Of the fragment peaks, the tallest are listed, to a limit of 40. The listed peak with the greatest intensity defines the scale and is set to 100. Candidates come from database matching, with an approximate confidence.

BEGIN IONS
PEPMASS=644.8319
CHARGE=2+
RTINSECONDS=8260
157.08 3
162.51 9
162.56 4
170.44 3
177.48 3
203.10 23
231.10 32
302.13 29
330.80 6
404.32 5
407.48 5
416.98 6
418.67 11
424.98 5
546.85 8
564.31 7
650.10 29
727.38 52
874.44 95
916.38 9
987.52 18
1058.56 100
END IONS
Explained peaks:
| m/z | ion |
|---|---|
| 564.31 | y4+ |
| 727.38 | y5+ +Y |
| 874.44 | y6+ +F |
| 987.52 | y7+ +L |
| 1058.56 | y8+ +A |
| 231.10 | b2+ +TE |
| 302.13 | b3+ +A |
| 203.10 | a2+ |
Putative peptide: TEALFYEFLR
Match probability: 99%
PTMs: none | Chemical formula: C62H89N13O17 | Intensity explained: 77% | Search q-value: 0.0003 | Order not fixed by the main ion series: T1-E2, E7-R10

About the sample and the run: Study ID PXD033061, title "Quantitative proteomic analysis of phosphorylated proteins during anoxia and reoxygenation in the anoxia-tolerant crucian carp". Species: Carassius carassius. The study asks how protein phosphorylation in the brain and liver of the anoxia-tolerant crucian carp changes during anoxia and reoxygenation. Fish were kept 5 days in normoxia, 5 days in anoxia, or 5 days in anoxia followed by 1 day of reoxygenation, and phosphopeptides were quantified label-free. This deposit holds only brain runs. The sample: material: brain; extract: phosphopeptides (TiO2 enrichment). Peptides were produced with trypsin as the protease. The instrument was Q Exactive.